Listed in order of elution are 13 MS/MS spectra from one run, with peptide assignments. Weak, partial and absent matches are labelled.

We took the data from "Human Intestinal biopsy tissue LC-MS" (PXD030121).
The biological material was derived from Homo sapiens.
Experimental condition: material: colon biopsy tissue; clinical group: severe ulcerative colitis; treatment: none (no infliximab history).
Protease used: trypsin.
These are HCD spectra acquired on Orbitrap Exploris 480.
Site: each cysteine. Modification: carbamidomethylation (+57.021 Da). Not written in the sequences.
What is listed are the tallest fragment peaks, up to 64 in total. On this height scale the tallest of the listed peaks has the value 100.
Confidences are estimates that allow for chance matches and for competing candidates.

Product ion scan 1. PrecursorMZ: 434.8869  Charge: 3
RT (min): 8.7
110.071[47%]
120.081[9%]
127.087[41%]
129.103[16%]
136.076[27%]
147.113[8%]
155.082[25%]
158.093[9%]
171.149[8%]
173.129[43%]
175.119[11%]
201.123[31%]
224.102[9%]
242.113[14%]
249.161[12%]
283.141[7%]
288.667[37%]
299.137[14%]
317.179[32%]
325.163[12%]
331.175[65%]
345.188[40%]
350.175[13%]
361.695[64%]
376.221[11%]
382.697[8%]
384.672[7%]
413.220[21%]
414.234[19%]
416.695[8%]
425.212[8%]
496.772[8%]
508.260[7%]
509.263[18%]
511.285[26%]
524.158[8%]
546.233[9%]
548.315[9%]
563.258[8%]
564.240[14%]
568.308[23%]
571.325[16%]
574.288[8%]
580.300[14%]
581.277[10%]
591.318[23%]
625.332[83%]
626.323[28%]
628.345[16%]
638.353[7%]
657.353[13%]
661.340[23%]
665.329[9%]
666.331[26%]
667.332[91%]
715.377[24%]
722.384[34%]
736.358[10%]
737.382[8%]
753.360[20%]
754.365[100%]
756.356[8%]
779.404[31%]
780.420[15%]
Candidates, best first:
#1 GPSGPQGPGGPP[Oxidation]GPK (0.55)
#2 GPSGPQGPGGPPGP[Oxidation]K (0.20)
Too few site-determining ions to place the modification firmly.
Neutral mass: 1301.639 Da
Peak assignments, assuming the first: {"a2": 127.087, "y1-H2O": 129.103, "y1": 147.113, "b2": 155.082, "b3-H2O": 224.102, "b3": 242.113, "int. GPQ": 283.141, "b4": 299.137, "y8²⁺": 361.695, "y4": 414.234, "y5": 511.285, "b7-H2O": 563.258, "b7-NH3": 564.240, "y6": 568.308, "b7": 581.277, "y7": 625.332, "y8": 722.384, "y9": 779.404}

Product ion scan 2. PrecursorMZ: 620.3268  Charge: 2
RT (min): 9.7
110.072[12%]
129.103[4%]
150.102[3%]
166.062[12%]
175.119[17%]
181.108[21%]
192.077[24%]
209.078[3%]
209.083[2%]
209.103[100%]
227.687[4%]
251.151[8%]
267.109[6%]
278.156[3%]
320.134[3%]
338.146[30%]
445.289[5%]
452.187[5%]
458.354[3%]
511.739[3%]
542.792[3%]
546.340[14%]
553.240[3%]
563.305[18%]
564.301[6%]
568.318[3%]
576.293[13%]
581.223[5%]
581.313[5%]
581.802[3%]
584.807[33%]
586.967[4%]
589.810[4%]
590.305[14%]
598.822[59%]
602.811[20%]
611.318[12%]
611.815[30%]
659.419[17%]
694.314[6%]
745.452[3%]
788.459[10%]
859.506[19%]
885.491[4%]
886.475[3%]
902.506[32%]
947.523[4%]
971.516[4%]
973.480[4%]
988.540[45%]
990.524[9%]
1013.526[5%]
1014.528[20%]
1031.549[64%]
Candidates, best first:
#1 AHENEITK[Carbamyl]VR (0.90)
Organism: Homo sapiens; Neutral mass: 1238.639 Da
Peak assignments: {"H immonium": 110.072, "y1": 175.119, "a2": 181.108, "b2": 209.103, "int. HE": 267.109, "b3-H2O": 320.134, "b3": 338.146, "y3": 445.289, "b4": 452.187, "y4": 546.340, "y9-NH3²⁺": 576.293, "y9²⁺": 584.807, "prec-H2O²⁺": 611.318, "prec-NH3²⁺": 611.815, "y5": 659.419, "b6": 694.314, "y6": 788.459, "y7": 902.506, "y8-H2O": 1013.526, "y8-NH3": 1014.528, "y8": 1031.549}

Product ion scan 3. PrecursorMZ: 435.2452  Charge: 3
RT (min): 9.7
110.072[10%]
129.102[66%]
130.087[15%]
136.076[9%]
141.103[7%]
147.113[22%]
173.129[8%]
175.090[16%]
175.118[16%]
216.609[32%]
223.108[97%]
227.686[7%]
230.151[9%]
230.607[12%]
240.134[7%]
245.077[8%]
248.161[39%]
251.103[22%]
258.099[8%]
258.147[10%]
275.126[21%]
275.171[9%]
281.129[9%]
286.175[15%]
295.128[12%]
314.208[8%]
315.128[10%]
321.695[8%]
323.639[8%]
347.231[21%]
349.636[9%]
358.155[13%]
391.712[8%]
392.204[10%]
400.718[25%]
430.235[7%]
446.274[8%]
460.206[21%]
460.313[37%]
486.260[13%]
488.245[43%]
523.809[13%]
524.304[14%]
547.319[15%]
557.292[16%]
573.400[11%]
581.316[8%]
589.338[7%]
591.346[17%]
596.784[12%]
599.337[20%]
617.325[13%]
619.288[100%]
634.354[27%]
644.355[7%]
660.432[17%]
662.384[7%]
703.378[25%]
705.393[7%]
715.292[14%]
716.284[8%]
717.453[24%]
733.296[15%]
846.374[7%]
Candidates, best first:
#1 LKDELASTK[Carbamyl]QK (0.40)
Neutral mass: 1302.714 Da
Peak assignments: {"y1-H2O": 129.102, "y1-NH3": 130.087, "y1": 147.113, "y2-NH3": 258.147, "y2": 275.171, "y3": 446.274, "b4": 486.260, "y4": 547.319, "b5": 599.337, "y5-NH3": 617.325, "y5": 634.354, "y6": 705.393}

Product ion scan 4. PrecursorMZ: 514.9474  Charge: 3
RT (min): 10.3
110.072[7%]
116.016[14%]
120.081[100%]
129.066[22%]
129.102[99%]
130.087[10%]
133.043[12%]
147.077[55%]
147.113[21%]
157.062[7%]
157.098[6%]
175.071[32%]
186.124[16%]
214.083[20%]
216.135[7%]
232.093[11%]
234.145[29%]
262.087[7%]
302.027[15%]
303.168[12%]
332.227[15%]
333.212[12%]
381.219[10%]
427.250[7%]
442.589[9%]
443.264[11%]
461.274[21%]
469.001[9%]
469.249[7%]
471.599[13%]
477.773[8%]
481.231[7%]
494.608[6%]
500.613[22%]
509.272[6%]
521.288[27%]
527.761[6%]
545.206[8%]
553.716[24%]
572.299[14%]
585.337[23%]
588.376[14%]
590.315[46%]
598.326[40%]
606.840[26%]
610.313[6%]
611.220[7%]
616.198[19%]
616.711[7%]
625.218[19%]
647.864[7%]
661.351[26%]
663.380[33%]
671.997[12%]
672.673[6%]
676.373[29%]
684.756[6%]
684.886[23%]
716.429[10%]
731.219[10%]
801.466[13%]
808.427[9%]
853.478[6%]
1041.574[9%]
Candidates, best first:
#1 SSGVK[Carbamyl]STHQAAIVSK (0.90)
Organism: Homo sapiens; Neutral mass: 1541.820 Da
Peak assignments: {"H immonium": 110.072, "y1-H2O": 129.102, "y1-NH3": 130.087, "a2": 147.077, "y1": 147.113, "b2-H2O": 157.062, "b2": 175.071, "b3-H2O": 214.083, "y2-H2O": 216.135, "b3": 232.093, "y2": 234.145, "y3": 333.212, "y8²⁺": 427.250, "y9²⁺": 477.773, "prec-NH3³⁺": 509.272, "y10²⁺": 521.288, "y6": 588.376, "y11-NH3²⁺": 598.326, "y11²⁺": 606.840, "y12-NH3²⁺": 647.864, "y13-NH3²⁺": 676.373, "y13²⁺": 684.886, "y7": 716.429, "y8": 853.478, "y10": 1041.574}

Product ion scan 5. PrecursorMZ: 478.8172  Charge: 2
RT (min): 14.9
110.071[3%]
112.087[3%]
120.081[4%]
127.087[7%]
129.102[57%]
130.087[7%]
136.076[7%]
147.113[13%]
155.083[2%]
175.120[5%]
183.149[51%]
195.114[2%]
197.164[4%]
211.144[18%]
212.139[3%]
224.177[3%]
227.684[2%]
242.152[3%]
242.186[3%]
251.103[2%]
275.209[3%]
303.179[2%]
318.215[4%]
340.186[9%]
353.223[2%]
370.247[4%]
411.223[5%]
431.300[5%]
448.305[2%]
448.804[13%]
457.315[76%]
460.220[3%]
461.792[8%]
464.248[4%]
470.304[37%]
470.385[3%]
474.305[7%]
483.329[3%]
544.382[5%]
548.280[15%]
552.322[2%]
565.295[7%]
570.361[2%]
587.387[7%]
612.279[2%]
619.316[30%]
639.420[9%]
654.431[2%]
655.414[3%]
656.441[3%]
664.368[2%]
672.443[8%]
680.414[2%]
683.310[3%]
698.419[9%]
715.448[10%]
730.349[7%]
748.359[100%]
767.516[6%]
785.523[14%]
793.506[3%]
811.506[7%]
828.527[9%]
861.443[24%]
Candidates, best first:
#1 KLQIGVK[Carbamyl]K (0.90)
Organism: Homo sapiens; Neutral mass: 955.620 Da
Peak assignments: {"y1-H2O": 129.102, "y1-NH3": 130.087, "y1": 147.113, "b2-H2O": 224.177, "b2": 242.186, "y2": 318.215, "b3-NH3": 353.223, "b3": 370.247, "prec-NH3²⁺": 470.304, "y4": 474.305, "b4": 483.329, "y5-NH3": 570.361, "y5": 587.387, "b6": 639.420, "y6-NH3": 698.419, "y6": 715.448, "y7-NH3": 811.506, "y7": 828.527}

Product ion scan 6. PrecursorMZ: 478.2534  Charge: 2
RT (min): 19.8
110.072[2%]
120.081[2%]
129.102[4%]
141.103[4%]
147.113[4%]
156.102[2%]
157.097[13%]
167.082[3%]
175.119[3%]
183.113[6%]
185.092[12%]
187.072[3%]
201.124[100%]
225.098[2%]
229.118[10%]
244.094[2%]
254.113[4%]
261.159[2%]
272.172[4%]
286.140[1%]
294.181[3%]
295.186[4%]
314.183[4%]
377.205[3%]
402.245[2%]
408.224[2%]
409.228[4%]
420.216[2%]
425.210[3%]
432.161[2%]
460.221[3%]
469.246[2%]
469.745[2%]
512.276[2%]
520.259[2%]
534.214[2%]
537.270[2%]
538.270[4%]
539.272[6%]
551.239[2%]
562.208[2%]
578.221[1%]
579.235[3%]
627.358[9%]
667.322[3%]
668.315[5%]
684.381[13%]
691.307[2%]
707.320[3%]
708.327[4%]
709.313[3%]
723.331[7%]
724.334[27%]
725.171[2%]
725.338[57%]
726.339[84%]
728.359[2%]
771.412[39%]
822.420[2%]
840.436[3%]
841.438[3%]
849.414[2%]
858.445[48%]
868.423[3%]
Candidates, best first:
#1 PSSGPQNLR (0.99)
Organism: Homo sapiens; Neutral mass: 954.492 Da
Peak assignments: {"a2": 157.097, "b2-H2O": 167.082, "y1": 175.119, "b2": 185.092, "b3-H2O": 254.113, "y5²⁺": 314.183, "y7-H2O²⁺": 377.205, "y3": 402.245, "prec-H2O²⁺": 469.246, "y5": 627.358, "y6": 684.381, "y7": 771.412, "y8-H2O": 840.436, "y8-H2O isotope": 841.438, "y8": 858.445}

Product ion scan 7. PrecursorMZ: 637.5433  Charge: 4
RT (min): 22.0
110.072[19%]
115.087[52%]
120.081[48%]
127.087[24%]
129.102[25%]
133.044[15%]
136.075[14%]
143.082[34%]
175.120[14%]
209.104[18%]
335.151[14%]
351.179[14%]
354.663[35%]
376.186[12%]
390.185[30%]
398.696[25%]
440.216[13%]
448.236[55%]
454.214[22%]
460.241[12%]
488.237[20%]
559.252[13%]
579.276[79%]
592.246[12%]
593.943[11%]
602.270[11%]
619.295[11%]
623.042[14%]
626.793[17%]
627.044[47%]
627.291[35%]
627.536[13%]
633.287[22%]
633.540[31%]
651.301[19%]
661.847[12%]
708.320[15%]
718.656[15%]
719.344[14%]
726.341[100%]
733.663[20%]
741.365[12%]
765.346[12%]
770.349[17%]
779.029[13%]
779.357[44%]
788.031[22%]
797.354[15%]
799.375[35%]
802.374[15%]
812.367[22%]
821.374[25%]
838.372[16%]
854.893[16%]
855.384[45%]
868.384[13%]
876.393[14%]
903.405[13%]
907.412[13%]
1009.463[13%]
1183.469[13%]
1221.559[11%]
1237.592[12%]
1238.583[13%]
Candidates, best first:
#1 AAAHHYGAQCDKPNK[Carbamyl]EFMLCR (0.90)
Organism: Homo sapiens; Neutral mass: 2546.144 Da
Peak assignments: {"H immonium": 110.072, "a2": 115.087, "F immonium": 120.081, "C(cam) immonium": 133.044, "Y immonium": 136.075, "b2": 143.082, "y1": 175.120, "int. AH": 209.104, "y2": 335.151, "b4": 351.179, "b7²⁺": 354.663, "b8²⁺": 390.185, "y3": 448.236, "b9²⁺": 454.214, "a5": 460.241, "b5": 488.237, "y4": 579.276, "y9²⁺": 619.295, "prec-NH3⁴⁺": 633.287, "prec-NH3⁴⁺ isotope": 633.540, "b6": 651.301, "b7": 708.320, "y5": 726.341, "b8": 779.357, "y19³⁺": 802.374, "y12-NH3²⁺": 812.367, "y6-NH3": 838.372, "y6": 855.384, "y13-NH3²⁺": 876.393, "b9": 907.412, "y7-NH3": 1009.463, "y9": 1237.592}

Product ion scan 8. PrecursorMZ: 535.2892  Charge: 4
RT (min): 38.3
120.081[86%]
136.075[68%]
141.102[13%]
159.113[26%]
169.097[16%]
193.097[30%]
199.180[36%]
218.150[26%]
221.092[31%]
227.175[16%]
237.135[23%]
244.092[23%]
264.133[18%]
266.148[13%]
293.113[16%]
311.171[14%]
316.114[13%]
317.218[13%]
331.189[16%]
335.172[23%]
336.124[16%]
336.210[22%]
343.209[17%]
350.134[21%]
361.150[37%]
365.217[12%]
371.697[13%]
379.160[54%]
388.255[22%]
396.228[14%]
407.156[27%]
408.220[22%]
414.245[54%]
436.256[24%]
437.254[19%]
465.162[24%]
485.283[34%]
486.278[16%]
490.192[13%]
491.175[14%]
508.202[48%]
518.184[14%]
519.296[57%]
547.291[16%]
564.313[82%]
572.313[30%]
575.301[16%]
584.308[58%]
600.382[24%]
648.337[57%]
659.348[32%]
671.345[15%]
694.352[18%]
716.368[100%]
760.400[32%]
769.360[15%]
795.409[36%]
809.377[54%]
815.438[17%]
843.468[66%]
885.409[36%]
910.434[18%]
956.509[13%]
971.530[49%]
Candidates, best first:
#1 PAPVAQPPAAAPPSAVGSSAAAPR (0.99)
Neutral mass: 2137.128 Da
Peak assignments: {"a2": 141.102, "b2": 169.097, "b3": 266.148, "int. PAAA": 311.171, "y3": 343.209, "b4": 365.217, "y9²⁺": 408.220, "y4": 414.245, "b5": 436.256, "y5": 485.283, "b6-NH3": 547.291, "b6": 564.313, "y6": 572.313, "y13-H2O²⁺": 575.301, "y13²⁺": 584.308, "y7": 659.348, "y8": 716.368, "y9": 815.438, "b11": 971.530}

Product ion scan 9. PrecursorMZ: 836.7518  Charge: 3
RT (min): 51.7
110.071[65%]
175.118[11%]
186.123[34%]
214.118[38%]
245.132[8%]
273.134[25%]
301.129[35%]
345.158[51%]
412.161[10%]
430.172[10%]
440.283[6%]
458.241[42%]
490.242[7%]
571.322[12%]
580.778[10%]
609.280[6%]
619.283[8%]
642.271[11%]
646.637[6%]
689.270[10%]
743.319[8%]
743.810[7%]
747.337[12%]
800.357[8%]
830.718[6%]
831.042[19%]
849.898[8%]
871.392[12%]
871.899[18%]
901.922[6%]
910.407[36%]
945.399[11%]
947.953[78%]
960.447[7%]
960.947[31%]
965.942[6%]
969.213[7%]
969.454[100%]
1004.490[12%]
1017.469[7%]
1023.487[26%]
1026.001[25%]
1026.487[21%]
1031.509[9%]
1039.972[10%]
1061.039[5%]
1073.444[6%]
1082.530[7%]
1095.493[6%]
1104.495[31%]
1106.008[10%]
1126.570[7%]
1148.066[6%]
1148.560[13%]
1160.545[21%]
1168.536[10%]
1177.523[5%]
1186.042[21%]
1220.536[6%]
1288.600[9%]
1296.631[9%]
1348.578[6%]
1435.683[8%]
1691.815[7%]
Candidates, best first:
#1 NVMLLPVGSADDGAHSQNEK[Carbamyl]LNR (0.30)
Neutral mass: 2507.234 Da
Peak assignments: {"H immonium": 110.071, "y1": 175.118, "a2": 186.123, "b2": 214.118, "int. ML": 245.132, "b3": 345.158, "b4": 458.241, "b5": 571.322, "y16²⁺": 871.392, "y16²⁺ isotope": 871.899, "y18-H2O²⁺": 960.447, "y18-NH3²⁺": 960.947, "y18²⁺": 969.454, "y19-NH3²⁺": 1017.469, "y19²⁺": 1026.001, "y8": 1031.509, "y20²⁺": 1082.530, "y21²⁺": 1148.066, "y21²⁺ isotope": 1148.560, "y11": 1296.631}

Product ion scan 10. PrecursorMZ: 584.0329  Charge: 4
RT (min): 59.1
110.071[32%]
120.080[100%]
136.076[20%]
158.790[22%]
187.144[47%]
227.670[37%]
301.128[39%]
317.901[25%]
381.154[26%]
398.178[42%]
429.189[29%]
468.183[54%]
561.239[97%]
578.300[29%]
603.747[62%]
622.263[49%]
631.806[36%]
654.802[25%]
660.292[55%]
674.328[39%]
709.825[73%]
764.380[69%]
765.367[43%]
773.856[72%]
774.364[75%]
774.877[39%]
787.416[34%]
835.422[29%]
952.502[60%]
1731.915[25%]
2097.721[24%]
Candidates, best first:
#1 DQHSPGFGENHLVQLIYHQN (0.99)
Organism: Homo sapiens; Neutral mass: 2332.102 Da
Peak assignments: {"H immonium": 110.071, "F immonium": 120.080, "Y immonium": 136.076, "int. YH": 301.128, "b3": 381.154, "y3": 398.178, "int. YHQ": 429.189, "b4": 468.183, "y4": 561.239, "b11²⁺": 603.747, "b6": 622.263, "b12²⁺": 660.292, "y5": 674.328, "b13²⁺": 709.825, "b14²⁺": 773.856, "b14²⁺ isotope": 774.364, "y6": 787.416}

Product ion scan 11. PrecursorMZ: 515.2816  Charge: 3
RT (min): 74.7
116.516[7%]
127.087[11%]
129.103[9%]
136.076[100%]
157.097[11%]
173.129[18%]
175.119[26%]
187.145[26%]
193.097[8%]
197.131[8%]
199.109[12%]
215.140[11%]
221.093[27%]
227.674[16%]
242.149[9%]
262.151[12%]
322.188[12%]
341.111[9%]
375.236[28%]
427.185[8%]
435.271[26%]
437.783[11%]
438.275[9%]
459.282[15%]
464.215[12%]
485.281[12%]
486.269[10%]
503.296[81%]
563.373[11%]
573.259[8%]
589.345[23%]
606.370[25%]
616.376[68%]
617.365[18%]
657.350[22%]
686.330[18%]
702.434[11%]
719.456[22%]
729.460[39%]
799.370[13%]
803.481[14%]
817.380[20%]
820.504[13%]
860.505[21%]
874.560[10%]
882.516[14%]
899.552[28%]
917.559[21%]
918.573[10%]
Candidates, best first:
#1 YGVSGYPTLK[Carbamyl]IFR (0.90)
Organism: Homo sapiens; Neutral mass: 1542.823 Da
Peak assignments: {"Y immonium": 136.076, "y1": 175.119, "a2": 193.097, "b2": 221.093, "y2": 322.188, "y3": 435.271, "y7²⁺": 459.282, "b5": 464.215, "y4-NH3": 589.345, "y4": 606.370, "y5-NH3": 702.434, "y5": 719.456, "y6-NH3": 803.481, "y6": 820.504, "y7-H2O": 899.552, "y7": 917.559}

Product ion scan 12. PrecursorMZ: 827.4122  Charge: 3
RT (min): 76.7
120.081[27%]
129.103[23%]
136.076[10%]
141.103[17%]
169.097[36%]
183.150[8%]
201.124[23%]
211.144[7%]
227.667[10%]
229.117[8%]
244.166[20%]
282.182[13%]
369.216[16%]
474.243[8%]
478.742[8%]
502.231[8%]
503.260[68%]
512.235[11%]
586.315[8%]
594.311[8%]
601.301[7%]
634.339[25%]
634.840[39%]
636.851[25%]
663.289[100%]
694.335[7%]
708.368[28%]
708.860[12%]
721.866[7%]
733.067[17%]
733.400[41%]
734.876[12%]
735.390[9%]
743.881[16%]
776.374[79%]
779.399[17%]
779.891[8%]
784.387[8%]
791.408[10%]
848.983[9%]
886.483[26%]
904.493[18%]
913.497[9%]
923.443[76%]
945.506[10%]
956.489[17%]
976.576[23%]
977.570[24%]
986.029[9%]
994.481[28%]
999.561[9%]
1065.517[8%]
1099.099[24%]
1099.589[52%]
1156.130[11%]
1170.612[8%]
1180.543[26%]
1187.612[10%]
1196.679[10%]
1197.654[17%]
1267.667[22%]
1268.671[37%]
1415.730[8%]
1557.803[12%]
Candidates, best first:
#1 EVGTPHGIILD[Dehydrated]SVDAAFICPGSSR (0.25)
#2 EVGTPHGIILDS[Dehydrated]VDAAFICPGSSR (0.15)
Too few site-determining ions to place the modification firmly.
Neutral mass: 2479.215 Da
Peak assignments, assuming the first: {"F immonium": 120.081, "a2": 201.124, "b2": 229.117, "y5": 503.260, "y6": 663.289, "b14²⁺": 708.368, "b15-H2O²⁺": 734.876, "b15²⁺": 743.881, "y7": 776.374, "b16²⁺": 779.399, "b8": 791.408, "b9-H2O": 886.483, "b9": 904.493, "y8": 923.443, "y9": 994.481, "b10-H2O": 999.561, "y10": 1065.517, "y11": 1180.543, "b14": 1415.730, "b16": 1557.803}

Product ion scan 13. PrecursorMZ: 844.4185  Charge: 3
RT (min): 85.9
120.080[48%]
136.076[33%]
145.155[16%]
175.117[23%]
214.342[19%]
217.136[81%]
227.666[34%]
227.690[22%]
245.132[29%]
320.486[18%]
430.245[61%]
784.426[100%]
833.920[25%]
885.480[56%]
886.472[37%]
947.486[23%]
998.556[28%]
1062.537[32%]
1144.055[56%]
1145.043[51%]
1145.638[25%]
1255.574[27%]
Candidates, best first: unknown
Neutral mass: 2530.234 Da